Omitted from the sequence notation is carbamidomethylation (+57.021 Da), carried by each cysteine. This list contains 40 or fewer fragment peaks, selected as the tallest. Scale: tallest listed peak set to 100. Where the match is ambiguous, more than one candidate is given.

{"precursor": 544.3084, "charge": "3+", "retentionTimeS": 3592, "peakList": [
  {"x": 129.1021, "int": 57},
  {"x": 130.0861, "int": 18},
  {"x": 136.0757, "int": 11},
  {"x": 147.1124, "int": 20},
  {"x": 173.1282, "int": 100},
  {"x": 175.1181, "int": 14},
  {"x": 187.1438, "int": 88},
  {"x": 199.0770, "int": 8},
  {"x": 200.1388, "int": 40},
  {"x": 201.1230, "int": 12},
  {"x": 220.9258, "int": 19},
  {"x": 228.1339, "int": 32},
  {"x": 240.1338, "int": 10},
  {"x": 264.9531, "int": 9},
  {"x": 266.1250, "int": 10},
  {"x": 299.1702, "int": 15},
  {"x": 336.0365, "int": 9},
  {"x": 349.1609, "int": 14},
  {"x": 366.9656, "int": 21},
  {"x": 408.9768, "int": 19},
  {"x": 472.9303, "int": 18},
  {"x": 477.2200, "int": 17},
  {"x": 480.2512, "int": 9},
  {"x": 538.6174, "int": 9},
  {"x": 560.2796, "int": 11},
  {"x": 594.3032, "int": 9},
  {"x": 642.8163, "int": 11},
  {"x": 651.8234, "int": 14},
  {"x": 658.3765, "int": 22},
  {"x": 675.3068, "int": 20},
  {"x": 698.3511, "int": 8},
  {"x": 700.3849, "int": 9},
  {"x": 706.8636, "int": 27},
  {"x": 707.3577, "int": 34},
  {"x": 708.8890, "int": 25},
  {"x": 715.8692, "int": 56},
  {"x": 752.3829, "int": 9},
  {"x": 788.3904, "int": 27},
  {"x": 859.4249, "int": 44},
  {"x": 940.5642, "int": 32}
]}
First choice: TIPNHQPGKPLLGMK
Probability correct: 0.90
Other contenders: -
Modifications: none | Precursor mass error: +0.5 ppm | Backbone bonds with an ion: 4 of 14 | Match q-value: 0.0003 | Protein: Ubiquinone biosynthesis O-methyltransferase, mitochondrial (COQ3, Q9NZJ6) | Observed mass: 1629.903 Da | Residues whose order the peaks leave open: T1-I2, P3-Q6, G8-M14
Interpreted peaks:
mz,ion
147.1124,y1
940.5642,y9
708.8890,y13++
472.9303,y13+++
788.3904,b7
129.1021,y1-H2O
130.0861,y1-NH3
700.3849,y13-NH3++
187.1438,a2
349.1609,internal PNH
477.2200,internal PNHQ

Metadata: Organisms in this study: Homo sapiens and Mus musculus. Protease: trypsin. Measured on Q Exactive.